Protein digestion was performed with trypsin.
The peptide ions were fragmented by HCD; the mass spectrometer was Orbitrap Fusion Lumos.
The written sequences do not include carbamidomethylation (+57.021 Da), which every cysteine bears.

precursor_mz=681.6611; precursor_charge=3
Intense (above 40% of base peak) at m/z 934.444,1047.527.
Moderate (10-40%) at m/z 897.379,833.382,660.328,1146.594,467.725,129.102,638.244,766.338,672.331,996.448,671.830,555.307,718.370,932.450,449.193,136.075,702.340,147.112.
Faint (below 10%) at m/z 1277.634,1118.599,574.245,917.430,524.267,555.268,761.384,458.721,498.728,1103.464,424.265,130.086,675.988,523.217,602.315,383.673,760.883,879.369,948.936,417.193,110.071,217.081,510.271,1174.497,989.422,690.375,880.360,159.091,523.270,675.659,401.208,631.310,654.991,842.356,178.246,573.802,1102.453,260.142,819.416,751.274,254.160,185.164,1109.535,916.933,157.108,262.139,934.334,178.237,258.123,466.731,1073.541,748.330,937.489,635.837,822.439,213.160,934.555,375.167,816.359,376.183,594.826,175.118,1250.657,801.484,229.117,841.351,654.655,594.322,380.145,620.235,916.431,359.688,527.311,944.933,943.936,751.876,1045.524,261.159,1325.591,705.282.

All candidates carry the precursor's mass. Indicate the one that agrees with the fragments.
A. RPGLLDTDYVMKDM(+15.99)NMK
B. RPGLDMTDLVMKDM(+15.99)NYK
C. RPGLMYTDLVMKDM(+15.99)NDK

Answer: C (RPGLMYTDLVMKDM(+15.99)NDK). Series b and y, matched ions: 6 for A, 5 for B and 29 for C.

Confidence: 99%
Annotation:
m/z 129.102: y1-H2O
m/z 130.086: y1-NH3
m/z 136.075: imm(Y)
m/z 147.112: y1
m/z 185.164: internal LV-CO
m/z 213.160: internal LV
m/z 217.081: internal TD
m/z 229.117: internal DL
m/z 254.160: b2
m/z 260.142: internal MK
m/z 262.139: y2
m/z 359.688: b6(2+)
m/z 375.167: internal MKD
m/z 376.183: y3
m/z 380.145: internal YTD
m/z 383.673: y6(2+)
m/z 401.208: b7-H2O(2+)
m/z 417.193: y7-CH4SO(2+)
m/z 424.265: b4
m/z 449.193: y7(2+)
m/z 458.721: b8-H2O(2+)
m/z 466.731: y8-CH4SO(2+)
m/z 467.725: b8(2+)
m/z 498.728: y8(2+)
m/z 523.217: y4
m/z 523.270: y9-CH4SO(2+)
m/z 524.267: b9(2+)
m/z 527.311: a5
m/z 555.268: y9(2+)
m/z 555.307: b5
m/z 573.802: b10(2+)
m/z 574.245: y5-CH4SO
m/z 620.235: y5-H2O
m/z 638.244: y5
m/z 660.328: p-CH4SO(3+)
m/z 675.659: p-H2O(3+)
m/z 675.988: p-NH3(3+)
m/z 690.375: a6
m/z 702.340: y6-CH4SO
m/z 718.370: b6
m/z 748.330: y6-H2O
m/z 751.876: b13-H2O(2+)
m/z 760.883: b13(2+)
m/z 761.384: b13(2+) 13C
m/z 766.338: y6
m/z 819.416: b7
m/z 833.382: y7-CH4SO
m/z 879.369: y7-H2O
m/z 880.360: y7-NH3
m/z 897.379: y7
m/z 916.431: b8-H2O
m/z 932.450: y8-CH4SO
m/z 934.444: b8
m/z 943.936: y16(2+)
m/z 948.936: b16(2+)
m/z 996.448: y8
m/z 1047.527: b9
m/z 1109.535: y9
m/z 1118.599: a10
m/z 1146.594: b10
m/z 1277.634: b11